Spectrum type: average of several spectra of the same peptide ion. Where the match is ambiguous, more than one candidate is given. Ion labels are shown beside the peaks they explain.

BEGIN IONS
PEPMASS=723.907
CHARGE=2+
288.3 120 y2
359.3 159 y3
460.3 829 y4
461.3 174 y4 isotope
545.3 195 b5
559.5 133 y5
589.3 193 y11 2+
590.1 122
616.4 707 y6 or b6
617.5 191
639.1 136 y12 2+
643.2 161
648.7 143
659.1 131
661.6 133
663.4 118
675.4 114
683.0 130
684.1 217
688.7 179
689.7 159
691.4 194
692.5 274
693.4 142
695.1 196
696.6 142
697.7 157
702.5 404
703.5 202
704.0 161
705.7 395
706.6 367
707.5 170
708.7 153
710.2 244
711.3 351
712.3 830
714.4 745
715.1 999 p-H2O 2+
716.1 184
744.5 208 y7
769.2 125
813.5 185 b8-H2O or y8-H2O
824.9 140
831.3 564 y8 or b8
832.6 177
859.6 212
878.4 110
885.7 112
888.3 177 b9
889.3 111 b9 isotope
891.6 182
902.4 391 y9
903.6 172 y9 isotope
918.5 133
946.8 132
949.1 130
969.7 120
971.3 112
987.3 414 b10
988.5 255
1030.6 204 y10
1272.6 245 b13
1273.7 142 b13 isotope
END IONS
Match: VAVFQASQGVTALR
Confidence: confident, 99%
Formula: C64H107N19O19 | Explained intensity: 42% | Backbone bonds with an ion: 10 of 13 | Source protein: Cation efflux system protein CusB (cusB, P77239) | Organism: Escherichia coli | Residues the ladder does not order: V1-A2, A6-S7, Q8-G9

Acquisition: The sample was sourced from Escherichia coli. MS/MS fragmentation: CID. MS2 resolution: low (0.5 m/z tolerance).